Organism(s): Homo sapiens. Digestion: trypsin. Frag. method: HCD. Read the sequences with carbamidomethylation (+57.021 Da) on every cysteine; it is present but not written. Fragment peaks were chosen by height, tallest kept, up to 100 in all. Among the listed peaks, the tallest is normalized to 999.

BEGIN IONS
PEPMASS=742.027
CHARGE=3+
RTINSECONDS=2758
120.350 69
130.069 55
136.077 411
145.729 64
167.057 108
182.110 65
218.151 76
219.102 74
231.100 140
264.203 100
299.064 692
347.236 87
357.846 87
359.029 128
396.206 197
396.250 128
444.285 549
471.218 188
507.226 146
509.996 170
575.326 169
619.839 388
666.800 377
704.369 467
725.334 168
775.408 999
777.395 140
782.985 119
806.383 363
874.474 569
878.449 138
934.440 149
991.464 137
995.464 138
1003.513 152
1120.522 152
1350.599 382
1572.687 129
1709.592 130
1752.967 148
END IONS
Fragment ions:
  136.077 imm(Y)
  231.100 int ET
  444.285 y4+
  575.326 y5+
  704.369 y6+
  775.408 y7+
  806.383 b7+
  874.474 y8+
  934.440 b8+
  991.464 b9+
  1003.513 y9+
  1350.599 b12+
Rank 1: MPAETLYQGETEVAEMPVTK
Posterior probability: 99%
Mods: none; Monoisotopic mass: 2223.0439 Da; Matched intensity: 50%; Cleavages seen: 9 of 19; Protein match: Bile acid receptor (NR1H4, Q96RI1); Protein positions: 101-120; Species: Homo sapiens; Residues the ladder does not order: M1-Y7, E10-T11, P17-K20